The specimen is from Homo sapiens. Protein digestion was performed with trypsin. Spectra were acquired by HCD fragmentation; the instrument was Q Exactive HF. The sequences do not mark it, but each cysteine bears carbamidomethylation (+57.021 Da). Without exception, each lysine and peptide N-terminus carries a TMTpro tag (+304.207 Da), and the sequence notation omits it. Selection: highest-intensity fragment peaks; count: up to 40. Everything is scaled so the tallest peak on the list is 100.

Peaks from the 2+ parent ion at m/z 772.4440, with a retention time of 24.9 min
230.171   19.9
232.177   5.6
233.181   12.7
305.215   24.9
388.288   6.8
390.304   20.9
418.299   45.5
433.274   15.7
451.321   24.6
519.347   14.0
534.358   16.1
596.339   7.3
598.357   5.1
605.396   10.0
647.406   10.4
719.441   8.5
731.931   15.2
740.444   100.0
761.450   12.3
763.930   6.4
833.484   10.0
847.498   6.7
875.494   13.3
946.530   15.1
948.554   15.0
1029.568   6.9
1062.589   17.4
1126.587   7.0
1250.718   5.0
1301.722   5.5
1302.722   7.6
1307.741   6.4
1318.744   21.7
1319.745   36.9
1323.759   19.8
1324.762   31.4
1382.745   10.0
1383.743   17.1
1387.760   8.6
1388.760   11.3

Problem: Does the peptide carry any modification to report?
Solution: Yes, namely oxidation on M7.

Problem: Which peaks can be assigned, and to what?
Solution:
mz,ion
305.215,whole tag
390.304,a1
418.299,b1
451.321,y1
519.347,b2
534.358,y2-CH4SO
598.357,y2
605.396,y3-CH4SO
647.406,b3
719.441,y4-CH4SO
740.444,p-CH4SO(2+)
761.450,b4
763.930,p-NH3(2+)
833.484,y5-CH4SO
847.498,a5
875.494,b5
946.530,b6
1029.568,b7-CH4SO
1062.589,y7-CH4SO
1126.587,y7

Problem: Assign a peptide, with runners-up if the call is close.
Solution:
1. ITQNNAM[+15.9949]K: 99%

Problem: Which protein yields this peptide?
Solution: U1 small nuclear ribonucleoprotein A (SNRPA, P09012), residues 269 to 276.

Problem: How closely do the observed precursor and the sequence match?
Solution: m/z (calc) = 772.4415; error = +3.2 ppm.